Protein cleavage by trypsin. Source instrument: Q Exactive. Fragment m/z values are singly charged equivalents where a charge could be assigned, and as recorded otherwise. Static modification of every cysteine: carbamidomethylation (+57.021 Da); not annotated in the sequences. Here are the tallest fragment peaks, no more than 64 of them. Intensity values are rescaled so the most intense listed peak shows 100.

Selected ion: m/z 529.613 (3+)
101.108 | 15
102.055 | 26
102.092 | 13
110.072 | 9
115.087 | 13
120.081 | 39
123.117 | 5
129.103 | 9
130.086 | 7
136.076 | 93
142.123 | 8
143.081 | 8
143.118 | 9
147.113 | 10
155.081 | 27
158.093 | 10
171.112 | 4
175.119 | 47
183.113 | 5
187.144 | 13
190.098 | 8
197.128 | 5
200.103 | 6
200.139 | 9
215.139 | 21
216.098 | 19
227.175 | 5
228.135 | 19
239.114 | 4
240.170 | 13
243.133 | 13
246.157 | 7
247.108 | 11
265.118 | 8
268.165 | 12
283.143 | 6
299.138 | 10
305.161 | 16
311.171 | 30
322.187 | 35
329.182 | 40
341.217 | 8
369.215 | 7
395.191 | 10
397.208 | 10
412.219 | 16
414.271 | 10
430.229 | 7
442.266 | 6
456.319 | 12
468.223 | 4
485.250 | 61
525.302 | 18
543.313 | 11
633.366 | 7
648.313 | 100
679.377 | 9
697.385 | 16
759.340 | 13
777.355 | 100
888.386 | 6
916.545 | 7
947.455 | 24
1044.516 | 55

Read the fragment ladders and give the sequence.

From precursor m/z 529.613 and charge 3+, the neutral mass comes to 1585.817 Da.

y ladder (C-terminus first), start = water + proton (19.018):
y1 175.119: +156.101 = R
y2 322.187: +147.068 = F
y3 485.250: +163.063 = Y
y4 648.313: +163.063 = Y
y5 777.355: +129.042 = E
y7 947.455: +170.100 = a mass that would fit A + V, or G + L/I
y8 1044.516: +97.061 = P
From the end of the y ladder to the whole peptide (MH+): 542.31 = a gap (residues unknown)

b ions in order from the N-terminus, measured from a proton (1.007):
b2 215.139: +214.132 = a mass that would fit L/I + T
b3 329.182: +114.043 = N
b4 442.266: +113.084 = L/I
b5 543.313: +101.047 = T
b7 697.385: +154.072 = a mass that would fit G + P

The complement of y 947.455 lies 57.01 from b 697.385: G
The complement of y 777.355 lies 113.09 from b 697.385: L/I

Partial sequence: [214.132]NLTPGLEYYFR. Any L could be I.

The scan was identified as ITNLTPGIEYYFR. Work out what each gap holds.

214.132: IT, 214.132 by calculation
Peptide mass: 1585.814 Da (calculated).

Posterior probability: 99%
Peak annotations: 777.355 = y5; 648.313 = y4; 136.076 = imm. Y; 485.250 = y3; 1044.516 = y8; 175.119 = y1; 329.182 = b3; 120.081 = imm. F; 322.187 = y2; 311.171 = b3-H2O; 155.081 = PG internal; 102.055 = imm. E; 947.455 = y7; 215.139 = b2; 228.135 = NL internal; 216.098 = TN internal; 525.302 = b5-H2O; 305.161 = y2-NH3; 697.385 = b7; 759.340 = y5-H2O; 187.144 = a2; 243.133 = IE internal; 268.165 = PGI internal; 543.313 = b5; 414.271 = a4; 397.208 = PGIE internal; 158.093 = y1-NH3; 679.377 = b7-H2O; 200.139 = NL-CO internal; 143.118 = GI-CO internal; 430.229 = TNLT internal; 369.215 = LTPG internal; 442.266 = b4; 197.128 = b2-H2O; 468.223 = y3-NH3; 171.112 = GI internal